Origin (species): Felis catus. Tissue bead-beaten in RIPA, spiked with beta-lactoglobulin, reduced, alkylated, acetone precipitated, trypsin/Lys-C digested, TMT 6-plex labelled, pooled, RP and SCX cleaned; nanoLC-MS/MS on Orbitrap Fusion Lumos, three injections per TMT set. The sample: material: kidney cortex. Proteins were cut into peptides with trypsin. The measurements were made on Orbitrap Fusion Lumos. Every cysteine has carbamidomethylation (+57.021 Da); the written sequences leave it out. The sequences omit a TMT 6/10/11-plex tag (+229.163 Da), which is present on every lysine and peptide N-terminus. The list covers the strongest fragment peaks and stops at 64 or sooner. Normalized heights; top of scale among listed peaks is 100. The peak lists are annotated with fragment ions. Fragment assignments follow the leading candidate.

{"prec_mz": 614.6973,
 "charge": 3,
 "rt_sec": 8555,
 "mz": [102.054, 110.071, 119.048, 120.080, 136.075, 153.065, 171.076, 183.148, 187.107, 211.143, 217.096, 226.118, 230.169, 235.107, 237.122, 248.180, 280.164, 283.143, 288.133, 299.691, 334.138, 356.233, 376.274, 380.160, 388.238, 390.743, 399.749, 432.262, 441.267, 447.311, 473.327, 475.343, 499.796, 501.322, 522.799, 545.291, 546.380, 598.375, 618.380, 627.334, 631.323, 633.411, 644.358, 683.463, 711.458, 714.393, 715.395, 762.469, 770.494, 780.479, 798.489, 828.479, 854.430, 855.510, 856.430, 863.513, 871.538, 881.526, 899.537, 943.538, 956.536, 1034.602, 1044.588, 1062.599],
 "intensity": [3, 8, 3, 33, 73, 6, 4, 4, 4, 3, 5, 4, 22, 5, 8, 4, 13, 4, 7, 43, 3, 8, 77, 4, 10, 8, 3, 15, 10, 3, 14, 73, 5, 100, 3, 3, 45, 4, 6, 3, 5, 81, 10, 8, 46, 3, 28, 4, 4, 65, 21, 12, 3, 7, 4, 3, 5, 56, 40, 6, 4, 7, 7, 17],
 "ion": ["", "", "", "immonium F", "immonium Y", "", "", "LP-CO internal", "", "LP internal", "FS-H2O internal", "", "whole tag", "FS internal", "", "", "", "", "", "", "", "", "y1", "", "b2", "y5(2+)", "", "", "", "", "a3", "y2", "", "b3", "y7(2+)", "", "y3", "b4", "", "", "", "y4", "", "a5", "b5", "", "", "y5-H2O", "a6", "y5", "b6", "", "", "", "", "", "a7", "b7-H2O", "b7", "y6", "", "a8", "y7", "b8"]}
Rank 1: TGLPLSTYFSAVK 0.99
Mods: only the fixed ones | Chemical formula: C81[13C]8H142N16[15N]2O23 | Calculated mass: 1841.0704 Da | Precursor mass error: -0.2 ppm | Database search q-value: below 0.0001